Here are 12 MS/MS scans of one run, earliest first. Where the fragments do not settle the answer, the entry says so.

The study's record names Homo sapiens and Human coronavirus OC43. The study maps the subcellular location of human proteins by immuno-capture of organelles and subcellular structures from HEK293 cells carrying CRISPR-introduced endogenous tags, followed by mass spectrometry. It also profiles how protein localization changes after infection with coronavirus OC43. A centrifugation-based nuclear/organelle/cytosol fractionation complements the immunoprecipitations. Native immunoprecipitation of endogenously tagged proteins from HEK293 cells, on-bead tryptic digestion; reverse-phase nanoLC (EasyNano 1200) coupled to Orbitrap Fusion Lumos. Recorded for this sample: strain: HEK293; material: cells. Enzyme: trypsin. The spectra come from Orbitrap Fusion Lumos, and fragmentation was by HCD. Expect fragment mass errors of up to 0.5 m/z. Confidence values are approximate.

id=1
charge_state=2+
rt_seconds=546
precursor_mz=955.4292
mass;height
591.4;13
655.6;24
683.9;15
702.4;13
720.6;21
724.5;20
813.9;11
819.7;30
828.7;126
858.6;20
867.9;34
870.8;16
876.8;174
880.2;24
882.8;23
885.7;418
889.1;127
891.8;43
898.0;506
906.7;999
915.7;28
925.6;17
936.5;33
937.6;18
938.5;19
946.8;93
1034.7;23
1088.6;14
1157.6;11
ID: APVSGSRS(ph)PDREASGSGGR (confidence 0.75); else APVS(ph)GSRSPDREASGSGGR (confidence 0.05); else other (confidence 0.20)
Explained peaks, assuming the first: 655.6 [b_7], 720.6 [y_8], 724.5 [b_8-H3PO4], 819.7 [b_18-H3PO4 2+], 858.6 [y_9-H2O], 876.8 [y_9], 891.8 [a_9], 906.7 [precursor-H3PO4 2+], 936.5 [b_10-H3PO4], 937.6 [b_10-H3PO4 isotope], 946.8 [precursor-H2O 2+], 1034.7 [b_10]

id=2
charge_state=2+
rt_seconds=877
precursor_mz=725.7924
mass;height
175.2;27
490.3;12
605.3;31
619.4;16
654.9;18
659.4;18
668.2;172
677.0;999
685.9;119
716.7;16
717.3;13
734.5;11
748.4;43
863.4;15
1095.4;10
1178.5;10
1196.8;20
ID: RTYS(ph)DEANQMR (confidence 0.90); else RT(ph)YSDEANQMR (confidence 0.10)
Mods: phosphorylation on S4
Chemical formula: C54H88N19O24PS
Theoretical neutral mass: 1449.5708 Da
Organism: Homo sapiens
Explained peaks, assuming the first: 175.2 [y_1], 490.3 [b_4-H3PO4], 605.3 [b_5-H3PO4], 677.0 [precursor-H3PO4 2+], 734.5 [b_6-H3PO4], 748.4 [y_6], 1095.4 [y_9-H3PO4], 1178.5 [b_10-H3PO4]

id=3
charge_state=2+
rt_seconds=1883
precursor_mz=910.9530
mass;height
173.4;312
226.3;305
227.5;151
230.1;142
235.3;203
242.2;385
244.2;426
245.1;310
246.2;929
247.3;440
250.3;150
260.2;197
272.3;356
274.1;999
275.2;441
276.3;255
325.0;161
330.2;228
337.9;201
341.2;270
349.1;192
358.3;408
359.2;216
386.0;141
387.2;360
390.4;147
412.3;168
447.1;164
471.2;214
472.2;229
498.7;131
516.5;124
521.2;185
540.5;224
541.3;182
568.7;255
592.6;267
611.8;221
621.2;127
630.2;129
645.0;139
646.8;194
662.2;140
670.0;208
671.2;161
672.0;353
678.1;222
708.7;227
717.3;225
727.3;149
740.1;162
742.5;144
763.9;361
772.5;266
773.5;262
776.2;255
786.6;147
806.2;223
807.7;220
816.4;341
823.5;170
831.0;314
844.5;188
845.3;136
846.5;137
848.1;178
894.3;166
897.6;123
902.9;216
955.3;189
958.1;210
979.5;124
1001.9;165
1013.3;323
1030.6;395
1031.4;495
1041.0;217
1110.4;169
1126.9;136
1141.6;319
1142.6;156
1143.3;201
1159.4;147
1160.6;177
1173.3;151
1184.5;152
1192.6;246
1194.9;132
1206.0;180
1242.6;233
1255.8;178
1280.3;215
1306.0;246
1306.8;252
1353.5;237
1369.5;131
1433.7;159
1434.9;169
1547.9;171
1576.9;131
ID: C(cam)IIQM(ox)QGNSTSIINPK as its M+1 isotope (confidence 0.80); else C(cam)IIQM(ox)QGN(deam)STSIINPK (confidence 0.10)
Organism: Homo sapiens
Explained peaks, assuming the first: 226.3 [y_2-H2O], 244.2 [y_2], 246.2 [a_2], 274.1 [b_2], 358.3 [y_3], 387.2 [b_3], 772.5 [y_7], 1030.6 [y_10], 1031.4 [b_9-NH3], 1141.6 [y_11-NH3], 1142.6 [y_11-NH3 isotope], 1433.7 [y_13], 1434.9 [y_13 isotope], 1576.9 [b_14]

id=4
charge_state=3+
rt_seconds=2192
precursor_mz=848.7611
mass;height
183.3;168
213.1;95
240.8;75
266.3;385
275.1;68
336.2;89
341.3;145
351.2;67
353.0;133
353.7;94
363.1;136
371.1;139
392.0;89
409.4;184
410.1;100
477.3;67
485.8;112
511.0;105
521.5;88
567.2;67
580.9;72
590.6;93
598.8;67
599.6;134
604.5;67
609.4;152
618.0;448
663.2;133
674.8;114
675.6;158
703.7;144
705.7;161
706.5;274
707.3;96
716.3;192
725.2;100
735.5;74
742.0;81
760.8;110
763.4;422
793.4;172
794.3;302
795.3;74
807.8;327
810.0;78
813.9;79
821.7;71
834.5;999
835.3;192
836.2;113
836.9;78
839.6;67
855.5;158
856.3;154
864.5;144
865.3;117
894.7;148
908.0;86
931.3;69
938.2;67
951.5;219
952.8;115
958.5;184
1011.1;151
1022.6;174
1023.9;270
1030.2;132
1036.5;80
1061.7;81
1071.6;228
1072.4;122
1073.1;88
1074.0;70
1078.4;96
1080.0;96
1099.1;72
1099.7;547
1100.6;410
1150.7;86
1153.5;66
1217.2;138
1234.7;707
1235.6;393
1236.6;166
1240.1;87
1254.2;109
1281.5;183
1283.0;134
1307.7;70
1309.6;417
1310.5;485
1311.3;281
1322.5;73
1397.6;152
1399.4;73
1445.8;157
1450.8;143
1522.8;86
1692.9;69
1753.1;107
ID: RDFTNEAPPAPLPDASASPLSPHR as its M+1 isotope (confidence 0.99)
Mods: none
Chemical formula: C111H171N33O36
Theoretical neutral mass: 2542.2564 Da
Organism: Homo sapiens
Explained peaks: 409.4 [y_3], 598.8 [b_11 2+], 609.4 [y_5], 618.0 [y_12 2+], 674.8 [y_13 2+], 675.6 [y_20 3+], 706.5 [y_6], 707.3 [y_6 isotope], 735.5 [a_6], 763.4 [b_6], 793.4 [y_7], 834.5 [b_7], 855.5 [y_17 2+], 864.5 [y_8], 931.3 [b_8], 951.5 [y_9], 1022.6 [y_10], 1071.6 [a_10], 1099.7 [b_10], 1100.6 [b_10 isotope], 1234.7 [y_12], 1235.6 [y_12 isotope], 1309.6 [b_12], 1692.9 [y_17-NH3]

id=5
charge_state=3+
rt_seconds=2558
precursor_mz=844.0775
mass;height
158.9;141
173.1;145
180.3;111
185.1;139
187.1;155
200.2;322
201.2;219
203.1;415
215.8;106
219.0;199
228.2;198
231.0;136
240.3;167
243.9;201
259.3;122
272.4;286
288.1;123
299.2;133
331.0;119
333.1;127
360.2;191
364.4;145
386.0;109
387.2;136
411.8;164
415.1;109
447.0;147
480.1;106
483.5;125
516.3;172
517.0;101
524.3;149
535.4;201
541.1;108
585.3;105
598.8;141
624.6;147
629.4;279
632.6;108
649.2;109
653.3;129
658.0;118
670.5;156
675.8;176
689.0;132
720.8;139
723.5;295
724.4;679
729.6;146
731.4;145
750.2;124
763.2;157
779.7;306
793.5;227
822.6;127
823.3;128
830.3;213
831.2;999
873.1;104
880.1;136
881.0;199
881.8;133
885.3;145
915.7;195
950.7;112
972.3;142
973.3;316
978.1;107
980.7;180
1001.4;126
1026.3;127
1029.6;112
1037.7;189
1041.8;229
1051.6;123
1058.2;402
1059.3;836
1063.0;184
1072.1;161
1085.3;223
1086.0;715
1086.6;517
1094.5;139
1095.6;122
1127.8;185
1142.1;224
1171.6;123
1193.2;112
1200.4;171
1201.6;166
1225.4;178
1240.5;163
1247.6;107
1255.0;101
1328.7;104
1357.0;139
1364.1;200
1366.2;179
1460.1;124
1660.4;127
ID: MVEPEN(deam)AVTITPLRPEDDYSPR (confidence 0.70); else MVEPENAVTITPLRPEDDYSPR as its M+1 isotope (confidence 0.20)
Organism: Homo sapiens
Explained peaks, assuming the first: 180.3 [y_3 2+], 203.1 [a_2], 231.0 [b_2], 272.4 [y_2], 360.2 [b_3], 649.2 [y_17 3+], 723.5 [y_12 2+], 724.4 [y_19 3+], 779.7 [y_13 2+], 830.3 [y_14 2+], 880.1 [y_15 2+], 915.7 [y_16 2+], 973.3 [y_17 2+], 1037.7 [y_18 2+], 1086.0 [y_19 2+], 1200.4 [y_21 2+], 1247.6 [y_10]

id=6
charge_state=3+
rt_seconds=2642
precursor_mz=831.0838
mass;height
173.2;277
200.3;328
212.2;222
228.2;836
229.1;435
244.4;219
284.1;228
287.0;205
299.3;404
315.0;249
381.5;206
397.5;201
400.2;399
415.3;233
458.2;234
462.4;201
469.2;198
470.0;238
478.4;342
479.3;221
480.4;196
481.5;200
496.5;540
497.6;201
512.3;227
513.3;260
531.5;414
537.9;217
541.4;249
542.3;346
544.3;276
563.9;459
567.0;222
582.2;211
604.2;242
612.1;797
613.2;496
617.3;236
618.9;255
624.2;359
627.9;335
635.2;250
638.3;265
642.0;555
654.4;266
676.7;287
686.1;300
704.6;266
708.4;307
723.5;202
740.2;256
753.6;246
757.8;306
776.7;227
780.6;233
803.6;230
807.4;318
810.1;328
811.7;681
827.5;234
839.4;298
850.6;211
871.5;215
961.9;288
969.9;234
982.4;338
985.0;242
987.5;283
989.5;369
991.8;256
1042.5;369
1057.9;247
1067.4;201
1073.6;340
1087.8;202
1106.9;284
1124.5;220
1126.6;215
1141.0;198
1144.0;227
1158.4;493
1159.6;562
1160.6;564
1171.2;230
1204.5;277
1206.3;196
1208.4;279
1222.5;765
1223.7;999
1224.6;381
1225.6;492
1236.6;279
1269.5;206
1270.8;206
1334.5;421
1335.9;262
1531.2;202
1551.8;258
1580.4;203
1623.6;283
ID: LNATNIELATVQPGQ(deam)NFHM(ox)FTK (confidence 0.35); else LNATNIELATVQPGQN(deam)FHM(ox)FTK (confidence 0.35); else other (confidence 0.30)
Explained peaks, assuming the first: 200.3 [a_2], 228.2 [b_2], 299.3 [b_3], 400.2 [b_4], 542.3 [y_4], 563.9 [y_9 2+], 635.2 [b_12 2+], 676.7 [y_11 2+], 776.7 [y_13 2+ or b_15 2+], 989.5 [y_17 2+], 1126.6 [y_9], 1223.7 [y_10], 1224.6 [y_10 isotope], 1551.8 [y_13 or b_15]

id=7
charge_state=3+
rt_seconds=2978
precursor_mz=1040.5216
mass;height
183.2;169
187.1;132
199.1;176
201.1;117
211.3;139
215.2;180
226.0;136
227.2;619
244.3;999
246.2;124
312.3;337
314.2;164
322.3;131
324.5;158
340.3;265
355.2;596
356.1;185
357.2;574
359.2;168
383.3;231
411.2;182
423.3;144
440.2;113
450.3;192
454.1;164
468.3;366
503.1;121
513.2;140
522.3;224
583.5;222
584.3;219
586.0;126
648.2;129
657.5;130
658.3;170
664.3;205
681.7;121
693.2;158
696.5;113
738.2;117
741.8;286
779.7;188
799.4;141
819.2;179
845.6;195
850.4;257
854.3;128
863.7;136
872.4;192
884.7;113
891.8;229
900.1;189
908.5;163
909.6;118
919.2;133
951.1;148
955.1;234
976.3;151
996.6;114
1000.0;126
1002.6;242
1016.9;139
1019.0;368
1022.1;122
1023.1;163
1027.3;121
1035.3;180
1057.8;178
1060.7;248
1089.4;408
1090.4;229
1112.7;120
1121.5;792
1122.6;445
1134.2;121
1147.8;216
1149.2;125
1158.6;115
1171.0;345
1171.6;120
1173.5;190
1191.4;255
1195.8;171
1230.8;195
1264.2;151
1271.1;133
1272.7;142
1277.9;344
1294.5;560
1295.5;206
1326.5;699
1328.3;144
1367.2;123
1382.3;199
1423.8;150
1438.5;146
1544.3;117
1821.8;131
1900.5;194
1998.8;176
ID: LPEQPVDVPSEIADSSM(ox)TRPQ(deam)ELPELPK (confidence 0.50); else LPEQPVDVPSEIADSSM(ox)TRPQELPELPK as its M+1 isotope (confidence 0.35); else other (confidence 0.15)
Organism: Homo sapiens
Explained peaks, assuming the first: 183.2 [a_2], 211.3 [b_2], 244.3 [y_2], 312.3 [a_3], 322.3 [b_3-H2O], 340.3 [b_3], 357.2 [y_3], 450.3 [b_4-H2O], 468.3 [b_4], 583.5 [y_5], 664.3 [b_6], 696.5 [y_6], 908.5 [y_16 2+], 1035.3 [b_19 2+], 1121.5 [y_20 2+], 1171.0 [y_21 2+], 1173.5 [b_11-H2O], 1277.9 [y_23 2+], 1326.5 [y_24 2+]

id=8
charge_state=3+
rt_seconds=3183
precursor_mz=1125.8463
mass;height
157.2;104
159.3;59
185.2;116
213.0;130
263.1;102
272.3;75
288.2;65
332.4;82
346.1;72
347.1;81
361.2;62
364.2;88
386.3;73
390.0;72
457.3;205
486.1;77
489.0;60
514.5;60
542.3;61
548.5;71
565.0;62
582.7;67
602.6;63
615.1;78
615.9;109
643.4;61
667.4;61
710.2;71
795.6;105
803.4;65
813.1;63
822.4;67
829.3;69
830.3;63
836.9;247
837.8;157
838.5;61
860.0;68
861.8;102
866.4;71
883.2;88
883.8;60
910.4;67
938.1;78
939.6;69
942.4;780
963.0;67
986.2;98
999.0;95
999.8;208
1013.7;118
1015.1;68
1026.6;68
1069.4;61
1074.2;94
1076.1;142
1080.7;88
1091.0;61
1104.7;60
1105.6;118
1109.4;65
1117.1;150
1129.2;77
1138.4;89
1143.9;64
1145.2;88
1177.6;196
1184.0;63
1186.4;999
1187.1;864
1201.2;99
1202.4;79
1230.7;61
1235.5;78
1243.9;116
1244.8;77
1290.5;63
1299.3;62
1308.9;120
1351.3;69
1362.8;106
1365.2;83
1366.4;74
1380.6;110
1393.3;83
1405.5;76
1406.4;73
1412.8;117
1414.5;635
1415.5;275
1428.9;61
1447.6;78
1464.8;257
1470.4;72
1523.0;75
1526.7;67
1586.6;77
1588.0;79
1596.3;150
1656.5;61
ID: AIFDTPDEDPN(deam)YNPLPEERPGGFAWGEGQR (confidence 0.35); else AIFDTPDEDPNYN(deam)PLPEERPGGFAWGEGQR (confidence 0.30); else AIFDTPDEDPNYNPLPEERPGGFAWGEGQ(deam)R (confidence 0.15); else other (confidence 0.20)
Explained peaks, assuming the first: 157.2 [a_2 or y_1-H2O], 185.2 [b_2], 332.4 [b_3], 803.4 [y_7], 836.9 [y_15 2+], 942.4 [y_17 2+], 999.0 [y_18 2+], 1080.7 [y_19 2+], 1138.4 [y_20 2+], 1177.6 [y_21-H2O 2+], 1186.4 [y_21 2+], 1243.9 [y_22 2+], 1308.9 [y_23 2+], 1414.5 [y_25 2+], 1596.3 [y_28 2+]

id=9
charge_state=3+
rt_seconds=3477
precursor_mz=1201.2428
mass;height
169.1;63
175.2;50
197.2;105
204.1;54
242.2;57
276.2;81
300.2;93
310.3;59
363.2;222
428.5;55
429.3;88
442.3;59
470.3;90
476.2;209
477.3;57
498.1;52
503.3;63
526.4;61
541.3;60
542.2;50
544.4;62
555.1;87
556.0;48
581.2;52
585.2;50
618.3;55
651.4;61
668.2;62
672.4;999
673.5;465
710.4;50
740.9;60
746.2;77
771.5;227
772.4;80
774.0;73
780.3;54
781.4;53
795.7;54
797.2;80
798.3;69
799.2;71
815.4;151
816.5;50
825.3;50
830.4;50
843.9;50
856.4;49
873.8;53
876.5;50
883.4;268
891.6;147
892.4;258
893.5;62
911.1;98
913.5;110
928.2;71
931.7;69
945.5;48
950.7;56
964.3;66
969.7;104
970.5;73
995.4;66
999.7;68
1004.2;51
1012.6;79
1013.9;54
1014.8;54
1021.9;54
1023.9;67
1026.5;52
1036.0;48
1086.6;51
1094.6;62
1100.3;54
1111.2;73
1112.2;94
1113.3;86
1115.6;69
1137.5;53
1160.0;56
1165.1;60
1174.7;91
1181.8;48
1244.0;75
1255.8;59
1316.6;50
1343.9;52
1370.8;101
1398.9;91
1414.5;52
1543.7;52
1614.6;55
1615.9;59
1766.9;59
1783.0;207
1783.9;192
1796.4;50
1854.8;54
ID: NGQESGLEIGTDTIQFGAPASN(deam)GNENEVVPVLSEK (confidence 0.50); else NGQESGLEIGTDTIQFGAPASNGN(deam)ENEVVPVLSEK (confidence 0.30); else NGQESGLEIGTDTIQFGAPASNGNEN(deam)EVVPVLSEK (confidence 0.20)
Organism: Homo sapiens
Explained peaks, assuming the first: 276.2 [y_2], 300.2 [b_3], 363.2 [y_3], 429.3 [b_4], 476.2 [y_4], 477.3 [y_4 isotope], 672.4 [y_6], 673.5 [y_6 isotope], 771.5 [y_7], 772.4 [y_7 isotope], 815.4 [b_8], 816.5 [b_8 isotope], 843.9 [y_16 2+], 883.4 [y_17-H2O 2+], 892.4 [y_17 2+], 928.2 [y_18 2+], 999.7 [y_9], 1615.9 [y_15]

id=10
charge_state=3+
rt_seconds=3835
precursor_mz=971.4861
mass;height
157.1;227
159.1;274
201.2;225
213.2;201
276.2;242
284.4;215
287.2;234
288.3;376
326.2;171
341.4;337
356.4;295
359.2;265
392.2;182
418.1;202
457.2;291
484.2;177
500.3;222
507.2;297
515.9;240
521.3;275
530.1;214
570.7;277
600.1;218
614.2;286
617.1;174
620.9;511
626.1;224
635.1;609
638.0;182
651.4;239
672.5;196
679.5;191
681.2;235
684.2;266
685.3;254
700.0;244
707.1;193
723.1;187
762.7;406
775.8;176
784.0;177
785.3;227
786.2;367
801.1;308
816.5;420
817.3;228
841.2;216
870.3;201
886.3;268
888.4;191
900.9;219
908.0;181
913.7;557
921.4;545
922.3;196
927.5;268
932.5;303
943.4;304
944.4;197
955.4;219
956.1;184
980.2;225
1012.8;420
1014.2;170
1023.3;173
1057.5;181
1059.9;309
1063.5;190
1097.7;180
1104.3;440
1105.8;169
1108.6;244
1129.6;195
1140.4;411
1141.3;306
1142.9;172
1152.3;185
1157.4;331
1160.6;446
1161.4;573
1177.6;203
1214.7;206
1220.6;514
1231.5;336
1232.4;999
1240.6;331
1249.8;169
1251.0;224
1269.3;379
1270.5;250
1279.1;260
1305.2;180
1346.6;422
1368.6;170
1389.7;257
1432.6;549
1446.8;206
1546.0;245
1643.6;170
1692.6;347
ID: KPSETQELVQQ(deam)VLSLATQDSDNPDLR (confidence 0.40); else KPSETQELVQQVLSLATQ(deam)DSDNPDLR (confidence 0.25); else KPSETQELVQ(deam)QVLSLATQDSDNPDLR (confidence 0.10); else KPSETQELVQQVLSLATQDSDNPDLR as its M+1 isotope (confidence 0.05); else other (confidence 0.20)
Explained peaks, assuming the first: 157.1 [y_1-H2O or b_3 2+], 288.3 [y_2], 500.3 [y_4], 507.2 [b_9 2+], 614.2 [y_5], 785.3 [b_14 2+], 816.5 [y_7], 913.7 [b_8], 927.5 [b_17 2+], 1012.8 [b_9], 1057.5 [y_19 2+], 1140.4 [b_10], 1141.3 [b_10 isotope], 1160.6 [y_10], 1214.7 [y_11-NH3], 1231.5 [y_11]

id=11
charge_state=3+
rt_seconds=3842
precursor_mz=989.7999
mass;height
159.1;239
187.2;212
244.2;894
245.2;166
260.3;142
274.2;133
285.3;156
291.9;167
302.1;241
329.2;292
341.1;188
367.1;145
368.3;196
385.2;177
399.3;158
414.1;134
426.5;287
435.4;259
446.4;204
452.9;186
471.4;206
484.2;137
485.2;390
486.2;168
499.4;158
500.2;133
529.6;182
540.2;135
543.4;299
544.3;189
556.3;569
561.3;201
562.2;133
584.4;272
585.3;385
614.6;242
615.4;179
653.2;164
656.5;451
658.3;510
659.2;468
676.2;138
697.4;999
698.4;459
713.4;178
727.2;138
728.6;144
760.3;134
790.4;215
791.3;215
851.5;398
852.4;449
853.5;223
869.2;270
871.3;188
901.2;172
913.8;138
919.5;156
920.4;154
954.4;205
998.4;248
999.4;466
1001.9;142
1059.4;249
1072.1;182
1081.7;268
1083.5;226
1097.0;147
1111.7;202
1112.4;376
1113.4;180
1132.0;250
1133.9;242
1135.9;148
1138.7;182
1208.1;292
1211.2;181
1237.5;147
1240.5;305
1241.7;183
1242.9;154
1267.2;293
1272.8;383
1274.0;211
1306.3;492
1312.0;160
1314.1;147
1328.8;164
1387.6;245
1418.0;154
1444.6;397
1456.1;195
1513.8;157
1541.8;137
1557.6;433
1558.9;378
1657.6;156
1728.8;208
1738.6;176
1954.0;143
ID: HFADLLPGFLQ(deam)AVNDSC(cam)YQNDDSVLK (confidence 0.55); else other (confidence 0.45)
Explained peaks: 260.3 [y_2], 285.3 [b_2], 426.5 [b_8 2+], 446.4 [y_4], 471.4 [b_4], 556.3 [b_10 2+ or a_5], 561.3 [y_5], 584.4 [b_5], 656.5 [b_12 2+], 658.3 [y_6-H2O], 676.2 [y_6], 697.4 [b_6], 698.4 [b_6 isotope], 790.4 [y_7], 851.5 [b_8], 998.4 [b_9], 1111.7 [b_10], 1135.9 [y_20 2+], 1306.3 [y_23 2+], 1557.6 [y_13]

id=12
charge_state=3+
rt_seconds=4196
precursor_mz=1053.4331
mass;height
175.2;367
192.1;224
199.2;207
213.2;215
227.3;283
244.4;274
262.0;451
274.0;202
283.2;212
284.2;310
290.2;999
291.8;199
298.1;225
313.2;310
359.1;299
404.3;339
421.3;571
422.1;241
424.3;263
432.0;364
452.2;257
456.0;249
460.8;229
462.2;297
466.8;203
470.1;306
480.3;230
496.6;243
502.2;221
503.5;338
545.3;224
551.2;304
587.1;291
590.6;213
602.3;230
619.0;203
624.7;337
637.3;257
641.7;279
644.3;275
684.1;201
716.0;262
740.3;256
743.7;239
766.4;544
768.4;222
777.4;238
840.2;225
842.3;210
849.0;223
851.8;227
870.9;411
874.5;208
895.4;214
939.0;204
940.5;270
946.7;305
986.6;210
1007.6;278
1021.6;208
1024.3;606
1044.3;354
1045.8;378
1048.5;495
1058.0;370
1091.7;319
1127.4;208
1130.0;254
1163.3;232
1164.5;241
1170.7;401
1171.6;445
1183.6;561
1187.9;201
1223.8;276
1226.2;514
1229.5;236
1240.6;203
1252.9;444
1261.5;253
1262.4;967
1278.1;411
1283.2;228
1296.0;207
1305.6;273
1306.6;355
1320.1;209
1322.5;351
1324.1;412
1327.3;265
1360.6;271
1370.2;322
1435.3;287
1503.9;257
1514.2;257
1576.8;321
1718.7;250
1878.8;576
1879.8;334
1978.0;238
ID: C(cam)EMQSPSSC(cam)LVC(cam)EMSSLFQ(deam)EFYSGHR as its M+1 isotope (confidence 0.90)
Mods: carbamidomethylation on C1, carbamidomethylation on C9, carbamidomethylation on C12 and deamidation on Q19
Chemical formula: C131H197N35O46S5
Theoretical neutral mass: 3156.2756 Da
Organism: Homo sapiens
Explained peaks: 175.2 [y_1], 290.2 [b_2], 421.3 [b_3], 602.3 [y_5-NH3], 766.4 [y_6], 895.4 [y_7], 1007.6 [y_8-NH3], 1171.6 [y_9], 1878.8 [y_15], 1879.8 [y_15 isotope], 1978.0 [y_16]